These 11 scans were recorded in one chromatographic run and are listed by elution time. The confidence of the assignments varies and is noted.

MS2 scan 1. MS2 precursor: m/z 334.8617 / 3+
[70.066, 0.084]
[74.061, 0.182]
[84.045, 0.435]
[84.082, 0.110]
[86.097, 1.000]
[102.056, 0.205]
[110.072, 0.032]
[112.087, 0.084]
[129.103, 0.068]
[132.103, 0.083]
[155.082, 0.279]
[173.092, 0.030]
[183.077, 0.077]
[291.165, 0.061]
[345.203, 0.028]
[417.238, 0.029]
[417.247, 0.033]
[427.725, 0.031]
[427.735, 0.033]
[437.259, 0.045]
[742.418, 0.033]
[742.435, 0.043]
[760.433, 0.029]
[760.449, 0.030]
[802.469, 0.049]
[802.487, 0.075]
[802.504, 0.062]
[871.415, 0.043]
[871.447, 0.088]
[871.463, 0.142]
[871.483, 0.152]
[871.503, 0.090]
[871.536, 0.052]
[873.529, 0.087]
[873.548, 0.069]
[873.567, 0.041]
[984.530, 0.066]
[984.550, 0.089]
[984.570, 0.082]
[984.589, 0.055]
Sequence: EATRKREL
Reliability: strong
Formula: C41H75N15O14 | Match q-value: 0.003 | Organism: Homo sapiens | Residues whose order the peaks leave open: T3-K5
Fragment assignments: imm L/I = 86.097, imm E-H2O = 84.045, a1 = 102.056, imm T = 74.061, b7 = 871.483, imm K-NH3 = 84.082, y7 = 873.529, imm R-NH3 = 112.087, y1 = 132.103, b2-H2O = 183.077, y6 = 802.487, b6 = 742.435, y3 = 417.247, b7-NH3++ = 427.725, a2 = 173.092

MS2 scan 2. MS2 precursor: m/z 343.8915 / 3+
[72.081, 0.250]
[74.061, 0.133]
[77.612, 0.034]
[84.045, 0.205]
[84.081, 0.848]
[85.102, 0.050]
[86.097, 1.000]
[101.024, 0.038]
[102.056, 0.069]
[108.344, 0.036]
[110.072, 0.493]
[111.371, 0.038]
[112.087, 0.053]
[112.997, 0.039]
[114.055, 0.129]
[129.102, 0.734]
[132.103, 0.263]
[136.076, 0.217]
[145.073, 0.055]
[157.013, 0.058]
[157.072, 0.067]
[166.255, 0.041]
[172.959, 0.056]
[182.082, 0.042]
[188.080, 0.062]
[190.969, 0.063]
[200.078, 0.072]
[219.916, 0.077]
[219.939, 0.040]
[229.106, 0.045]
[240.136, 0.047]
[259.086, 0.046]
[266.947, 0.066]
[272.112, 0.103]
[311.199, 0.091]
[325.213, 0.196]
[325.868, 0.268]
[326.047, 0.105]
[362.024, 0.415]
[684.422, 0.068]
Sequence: unassigned

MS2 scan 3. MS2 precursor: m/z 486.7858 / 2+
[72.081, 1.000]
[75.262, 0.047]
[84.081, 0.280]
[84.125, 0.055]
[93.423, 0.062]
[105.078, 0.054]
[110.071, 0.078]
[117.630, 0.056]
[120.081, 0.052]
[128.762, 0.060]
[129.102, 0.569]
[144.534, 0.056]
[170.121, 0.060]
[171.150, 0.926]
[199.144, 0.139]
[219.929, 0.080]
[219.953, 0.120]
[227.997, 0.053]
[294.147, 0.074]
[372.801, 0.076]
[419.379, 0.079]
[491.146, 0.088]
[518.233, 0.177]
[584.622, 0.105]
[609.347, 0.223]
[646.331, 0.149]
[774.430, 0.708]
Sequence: VVKKHSQF
Reliability: strong
Formula: C45H73N13O11 | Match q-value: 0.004 | Residues whose order the peaks leave open: H5-S6, Q7-F8
Fragment assignments: imm V = 72.081, a2 = 171.150, y6 = 774.430, imm K-NH3 = 84.081, y4 = 518.233, y5 = 646.331, b2 = 199.144, imm H = 110.071, y2 = 294.147, imm F = 120.081

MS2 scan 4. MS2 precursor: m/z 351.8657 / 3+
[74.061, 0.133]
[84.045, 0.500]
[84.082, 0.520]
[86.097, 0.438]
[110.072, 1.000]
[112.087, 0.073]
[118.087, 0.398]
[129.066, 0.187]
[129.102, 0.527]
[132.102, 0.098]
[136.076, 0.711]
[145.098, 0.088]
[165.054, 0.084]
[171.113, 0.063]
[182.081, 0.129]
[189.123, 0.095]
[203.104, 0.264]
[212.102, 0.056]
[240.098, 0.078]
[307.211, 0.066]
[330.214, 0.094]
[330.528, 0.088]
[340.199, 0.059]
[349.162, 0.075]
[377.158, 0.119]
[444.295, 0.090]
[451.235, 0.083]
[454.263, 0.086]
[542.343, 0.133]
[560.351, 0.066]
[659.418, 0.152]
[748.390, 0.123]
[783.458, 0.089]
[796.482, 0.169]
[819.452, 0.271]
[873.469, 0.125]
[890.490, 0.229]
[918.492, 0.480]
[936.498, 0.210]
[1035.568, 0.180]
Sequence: EQHSKRVAV
Reliability: strong
Formula: C44H76N16O14 | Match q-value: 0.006 | Residues whose order the peaks leave open: E1-Q2, S4-K5, R6-V7
Fragment assignments: imm H = 110.072, imm K-NH3 = 84.082, imm E-H2O = 84.045, b8-H2O = 918.492, y1 = 118.087, b8 = 936.498, y7 = 796.482, y6 = 659.418, b6-H2O = 748.390, b3-H2O = 377.158, y2 = 189.123, y6++ = 330.214, y4 = 444.295, y8-NH3++ = 454.263, b2-H2O = 240.098, imm R-NH3 = 112.087, y2-H2O = 171.113

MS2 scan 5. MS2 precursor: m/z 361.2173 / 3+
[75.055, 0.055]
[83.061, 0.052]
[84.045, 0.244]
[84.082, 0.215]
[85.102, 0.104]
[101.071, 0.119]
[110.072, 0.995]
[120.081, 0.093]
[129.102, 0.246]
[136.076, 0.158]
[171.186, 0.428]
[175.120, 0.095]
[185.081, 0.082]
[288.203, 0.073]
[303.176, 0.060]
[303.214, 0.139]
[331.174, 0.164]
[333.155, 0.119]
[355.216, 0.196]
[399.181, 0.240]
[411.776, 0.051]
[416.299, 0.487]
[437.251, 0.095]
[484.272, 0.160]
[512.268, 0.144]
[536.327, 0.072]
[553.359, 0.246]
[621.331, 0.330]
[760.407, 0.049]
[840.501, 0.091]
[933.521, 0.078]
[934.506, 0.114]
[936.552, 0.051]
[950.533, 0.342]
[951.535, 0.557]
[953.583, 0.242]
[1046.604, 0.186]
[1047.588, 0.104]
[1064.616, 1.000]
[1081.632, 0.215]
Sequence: QMRIHKRL
Reliability: strong
Formula: C46H84N18O10S | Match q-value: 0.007 | Organism: Homo sapiens | Residues whose order the peaks leave open: R3-I4, R7-L8
Fragment assignments: imm H = 110.072, y3 = 416.299, y4 = 553.359, imm Q-NH3 = 84.045, y7 = 953.583, b3-NH3 = 399.181, imm K-NH3 = 84.082, precursor-H2O+++ = 355.216, b4-NH3 = 512.268, a1 = 101.071, b7-NH3 = 933.521, y2 = 288.203, y4-NH3 = 536.327, y6++ = 411.776, y7-NH3 = 936.552

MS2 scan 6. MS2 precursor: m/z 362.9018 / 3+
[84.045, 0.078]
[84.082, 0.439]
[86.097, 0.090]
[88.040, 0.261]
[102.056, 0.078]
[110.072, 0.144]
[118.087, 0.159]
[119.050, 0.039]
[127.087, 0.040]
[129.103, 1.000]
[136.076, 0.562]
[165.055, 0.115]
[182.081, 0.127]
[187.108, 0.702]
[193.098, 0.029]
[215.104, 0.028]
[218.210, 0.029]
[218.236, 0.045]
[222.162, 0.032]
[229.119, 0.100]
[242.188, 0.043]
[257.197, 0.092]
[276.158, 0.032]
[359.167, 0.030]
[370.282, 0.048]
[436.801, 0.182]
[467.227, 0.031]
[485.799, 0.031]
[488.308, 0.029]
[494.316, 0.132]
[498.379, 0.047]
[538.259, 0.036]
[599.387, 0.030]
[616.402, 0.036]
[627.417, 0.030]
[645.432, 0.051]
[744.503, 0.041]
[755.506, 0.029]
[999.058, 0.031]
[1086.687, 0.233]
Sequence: none found

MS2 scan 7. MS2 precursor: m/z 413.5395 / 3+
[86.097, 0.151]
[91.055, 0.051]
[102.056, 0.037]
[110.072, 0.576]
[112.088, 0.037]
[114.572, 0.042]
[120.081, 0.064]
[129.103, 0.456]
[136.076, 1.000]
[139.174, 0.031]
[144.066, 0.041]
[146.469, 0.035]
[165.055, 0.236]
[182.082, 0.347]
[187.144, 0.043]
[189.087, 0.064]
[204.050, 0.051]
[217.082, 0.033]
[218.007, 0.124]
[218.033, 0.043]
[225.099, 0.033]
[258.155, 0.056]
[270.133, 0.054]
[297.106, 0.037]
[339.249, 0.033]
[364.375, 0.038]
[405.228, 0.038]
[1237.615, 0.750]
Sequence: no confident match

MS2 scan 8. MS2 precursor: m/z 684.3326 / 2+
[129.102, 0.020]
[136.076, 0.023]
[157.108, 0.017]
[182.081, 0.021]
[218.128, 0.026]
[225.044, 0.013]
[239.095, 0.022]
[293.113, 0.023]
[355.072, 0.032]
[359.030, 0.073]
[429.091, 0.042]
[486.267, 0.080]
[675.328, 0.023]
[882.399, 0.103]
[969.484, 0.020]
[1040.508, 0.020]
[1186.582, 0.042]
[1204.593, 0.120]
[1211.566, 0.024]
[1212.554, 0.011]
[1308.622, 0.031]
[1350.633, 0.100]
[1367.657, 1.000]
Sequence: RTLDRESQAEY
Reliability: strong
Formula: C56H90N18O22 | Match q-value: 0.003 | Organism: Homo sapiens | Residues whose order the peaks leave open: R1-D4, R5-E10
Fragment assignments: precursor = 1367.657, y7 = 882.399, b4 = 486.267, b10 = 1186.582, y2-H2O = 293.113, imm Y = 136.076, precursor-H2O++ = 675.328, y1 = 182.081, b9-NH3 = 1040.508, b8-NH3 = 969.484

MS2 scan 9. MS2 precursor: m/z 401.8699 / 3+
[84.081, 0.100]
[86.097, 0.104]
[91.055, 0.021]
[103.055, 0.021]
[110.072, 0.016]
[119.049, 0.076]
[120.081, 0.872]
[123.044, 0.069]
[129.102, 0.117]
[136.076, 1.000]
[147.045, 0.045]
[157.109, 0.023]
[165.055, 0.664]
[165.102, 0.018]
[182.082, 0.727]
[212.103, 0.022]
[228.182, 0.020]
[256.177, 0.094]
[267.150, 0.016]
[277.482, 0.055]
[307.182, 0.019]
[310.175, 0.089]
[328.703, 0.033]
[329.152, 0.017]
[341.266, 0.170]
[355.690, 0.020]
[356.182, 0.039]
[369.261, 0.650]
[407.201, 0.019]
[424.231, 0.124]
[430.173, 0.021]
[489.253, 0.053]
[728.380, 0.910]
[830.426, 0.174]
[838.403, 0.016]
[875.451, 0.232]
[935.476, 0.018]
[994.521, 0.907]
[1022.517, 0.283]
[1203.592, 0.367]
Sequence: RGKRDDFFY
Reliability: strong
Formula: C55H78N16O15 | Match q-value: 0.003 | Organism: Homo sapiens | Residues whose order the peaks leave open: R1-D5
Fragment assignments: imm Y = 136.076, b6 = 728.380, a8 = 994.521, imm F = 120.081, y1 = 182.082, precursor = 1203.592, b8 = 1022.517, b7 = 875.451, imm K-NH3 = 84.081, b6-NH3++ = 356.182, b6-H2O++ = 355.690, b5++ = 307.182, y2 = 329.152

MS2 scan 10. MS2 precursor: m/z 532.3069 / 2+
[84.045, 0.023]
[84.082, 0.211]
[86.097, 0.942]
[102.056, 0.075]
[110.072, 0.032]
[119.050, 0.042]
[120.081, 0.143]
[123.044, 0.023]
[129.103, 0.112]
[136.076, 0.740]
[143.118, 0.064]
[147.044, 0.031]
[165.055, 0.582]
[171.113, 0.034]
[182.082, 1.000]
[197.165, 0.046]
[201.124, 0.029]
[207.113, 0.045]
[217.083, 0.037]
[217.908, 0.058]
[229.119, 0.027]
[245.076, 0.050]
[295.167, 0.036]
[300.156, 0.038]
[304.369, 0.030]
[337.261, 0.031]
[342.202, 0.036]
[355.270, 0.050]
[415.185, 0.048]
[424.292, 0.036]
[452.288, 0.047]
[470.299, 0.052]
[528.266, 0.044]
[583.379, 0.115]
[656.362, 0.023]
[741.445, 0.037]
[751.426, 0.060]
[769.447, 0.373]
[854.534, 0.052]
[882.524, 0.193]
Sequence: KLLDIEGLY
Reliability: strong
Formula: C50H82N10O15 | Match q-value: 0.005 | Organism: Homo sapiens | Residues whose order the peaks leave open: K1-L3, E6-G7
Fragment assignments: y1 = 182.082, imm L/I = 86.097, imm Y = 136.076, b7 = 769.447, imm K-NH3 = 84.082, b8 = 882.524, b5 = 583.379, imm E = 102.056, int. GL-CO = 143.118, b7-H2O = 751.426, a8 = 854.534, b4 = 470.299, b3 = 355.270, int. DIEG = 415.185, b4-H2O = 452.288, int. IEG = 300.156, int. LLD = 342.202, y2 = 295.167, int. GL = 171.113, b3-H2O = 337.261, int. LD-CO = 201.124, int. LD = 229.119, imm E-H2O = 84.045

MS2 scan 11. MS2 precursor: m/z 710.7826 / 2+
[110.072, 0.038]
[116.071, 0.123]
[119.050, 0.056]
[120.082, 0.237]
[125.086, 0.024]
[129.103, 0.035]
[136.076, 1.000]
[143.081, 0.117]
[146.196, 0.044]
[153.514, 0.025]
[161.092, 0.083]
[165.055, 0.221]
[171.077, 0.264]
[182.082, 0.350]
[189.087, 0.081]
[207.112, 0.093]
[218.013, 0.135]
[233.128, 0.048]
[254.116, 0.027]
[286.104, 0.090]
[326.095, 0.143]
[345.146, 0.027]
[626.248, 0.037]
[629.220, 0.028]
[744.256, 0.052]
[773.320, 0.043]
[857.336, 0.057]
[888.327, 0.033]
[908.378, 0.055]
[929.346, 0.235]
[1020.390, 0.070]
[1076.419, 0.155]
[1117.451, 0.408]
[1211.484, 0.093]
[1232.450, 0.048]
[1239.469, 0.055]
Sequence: unassigned

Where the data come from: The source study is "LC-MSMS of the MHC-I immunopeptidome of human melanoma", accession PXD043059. Organism of origin: Homo sapiens. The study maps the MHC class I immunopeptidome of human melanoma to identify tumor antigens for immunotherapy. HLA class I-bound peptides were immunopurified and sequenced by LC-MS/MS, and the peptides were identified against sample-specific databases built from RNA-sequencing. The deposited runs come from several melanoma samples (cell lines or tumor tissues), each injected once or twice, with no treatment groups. Sample details: extract: MHC class I immunoprecipitated peptides. These peptides were analyzed without prior protease digestion. The mass spectrometer was orbitrap.